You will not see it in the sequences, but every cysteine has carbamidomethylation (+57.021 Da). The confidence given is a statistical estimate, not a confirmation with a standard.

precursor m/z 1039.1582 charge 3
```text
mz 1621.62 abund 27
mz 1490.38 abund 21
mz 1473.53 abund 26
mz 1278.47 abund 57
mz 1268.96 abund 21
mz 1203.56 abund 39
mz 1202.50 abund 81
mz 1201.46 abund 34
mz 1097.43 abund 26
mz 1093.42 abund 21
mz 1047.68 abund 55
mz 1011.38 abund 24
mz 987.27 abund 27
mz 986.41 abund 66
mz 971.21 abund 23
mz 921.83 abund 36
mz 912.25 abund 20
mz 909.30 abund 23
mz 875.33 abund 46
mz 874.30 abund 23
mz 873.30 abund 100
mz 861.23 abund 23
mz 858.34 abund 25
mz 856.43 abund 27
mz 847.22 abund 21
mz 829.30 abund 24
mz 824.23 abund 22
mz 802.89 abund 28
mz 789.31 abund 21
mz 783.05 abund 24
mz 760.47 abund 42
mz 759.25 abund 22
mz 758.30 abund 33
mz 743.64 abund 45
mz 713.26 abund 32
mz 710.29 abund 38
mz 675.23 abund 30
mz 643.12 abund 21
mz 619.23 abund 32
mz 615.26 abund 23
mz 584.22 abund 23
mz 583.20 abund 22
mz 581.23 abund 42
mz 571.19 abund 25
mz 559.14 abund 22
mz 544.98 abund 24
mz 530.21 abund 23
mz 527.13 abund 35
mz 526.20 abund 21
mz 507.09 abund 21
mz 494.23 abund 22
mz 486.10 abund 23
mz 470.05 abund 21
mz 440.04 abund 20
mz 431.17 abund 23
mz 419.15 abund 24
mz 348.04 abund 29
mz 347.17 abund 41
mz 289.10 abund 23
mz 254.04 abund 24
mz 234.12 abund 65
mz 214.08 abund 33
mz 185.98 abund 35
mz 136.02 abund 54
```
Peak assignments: 234.12 = y2+ | 347.17 = y3+ | 494.23 = y4+ | 581.23 = y5+ | 710.29 = y6+ | 873.30 = y7+ | 986.41 = y8+ | 1201.46 = y10+ | 1473.53 = y13+ | 214.08 = b2+ | 675.23 = b7+ | 875.33 = b9+ | 856.43 = y7-NH3+ | 1097.43 = y9-NH3+ | 254.04 = b3-NH3+ | 526.20 = b6-H2O+ | 527.13 = b6-NH3+ | 758.30 = b8-H2O+ | 858.34 = b9-NH3+ | 185.98 = a2+ | 136.02 = imm. Y | 874.30 = y7+ isotope | 987.27 = y8+ isotope
Putative peptide: NVGGTDMTVSSPSYVFGSQSQIYESFLSK, probability 0.90
Modifications: none | Formula: C137H207N33O48S | Calculated monoisotopic mass: 3114.4492 Da | Share of listed intensity explained: 43% | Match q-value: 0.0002 | Source protein: ATP phosphoribosyltransferase (hisG, Q118Q1) | Residues: 308-336 | Observed mass: 3114.453 Da | Order not fixed by the main ion series: N1-V2, G3-M7, T8-V9, S10-F16, G17-Q19, S20-Q21, S28-K29

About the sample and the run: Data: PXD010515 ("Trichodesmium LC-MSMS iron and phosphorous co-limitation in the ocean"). This one is from Trichodesmium erythraeum IMS101. Conditions of this sample: strain: IMS101. Digestion protease: trypsin. Data were collected on Orbitrap Fusion. Low-resolution MS/MS; allow 0.5 m/z on fragment masses.